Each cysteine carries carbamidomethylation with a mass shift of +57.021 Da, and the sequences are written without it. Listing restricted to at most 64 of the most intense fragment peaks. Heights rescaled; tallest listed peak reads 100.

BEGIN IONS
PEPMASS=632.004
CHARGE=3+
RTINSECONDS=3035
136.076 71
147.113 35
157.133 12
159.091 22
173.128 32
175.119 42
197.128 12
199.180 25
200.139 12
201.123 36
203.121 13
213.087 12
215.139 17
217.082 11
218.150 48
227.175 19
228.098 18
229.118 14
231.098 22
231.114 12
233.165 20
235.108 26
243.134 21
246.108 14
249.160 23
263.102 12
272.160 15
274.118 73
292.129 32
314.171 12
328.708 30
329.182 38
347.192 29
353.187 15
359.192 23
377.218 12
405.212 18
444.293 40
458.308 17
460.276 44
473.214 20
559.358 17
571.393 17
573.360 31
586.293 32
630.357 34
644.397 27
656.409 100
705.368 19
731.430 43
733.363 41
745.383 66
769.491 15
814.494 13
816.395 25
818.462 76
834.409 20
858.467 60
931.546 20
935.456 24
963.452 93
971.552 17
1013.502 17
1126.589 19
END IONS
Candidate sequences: {"SNRDLFTELSSAIIEAK": "99%"}
Modifications: none; Matched intensity: 43%; Species: Aliivibrio salmonicida; Neutral mass: 1892.990 Da; Order not fixed by the main ion series: S1-D4
Fragment matches: y1 147.11 | y2-H2O 200.14 | y2-NH3 201.12 | y2 218.15 | SSA-H2O internal 228.10 | SSA internal 246.11 | SAI internal 272.16 | IEA internal 314.17 | y3-H2O 329.18 | y3 347.19 | LSSA internal 359.19 | y4 460.28 | b4 473.21 | y5 573.36 | b5 586.29 | y6 644.40 | a6 705.37 | y7 731.43 | b6 733.36 | b7-H2O 816.40 | y8 818.46 | b7 834.41 | y9 931.55 | a8 935.46 | b8 963.45

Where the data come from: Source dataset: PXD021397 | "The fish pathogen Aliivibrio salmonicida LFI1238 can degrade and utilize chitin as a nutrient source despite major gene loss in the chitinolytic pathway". Sample from Aliivibrio salmonicida LFI1238. Conditions of this sample: strain: LFI1238; medium: minimal medium with 1% beta-chitin as sole carbon source; time: mid-exponential phase. The peptides come from proteins digested with trypsin. The instrument was Q Exactive, and the fragmentation method was HCD.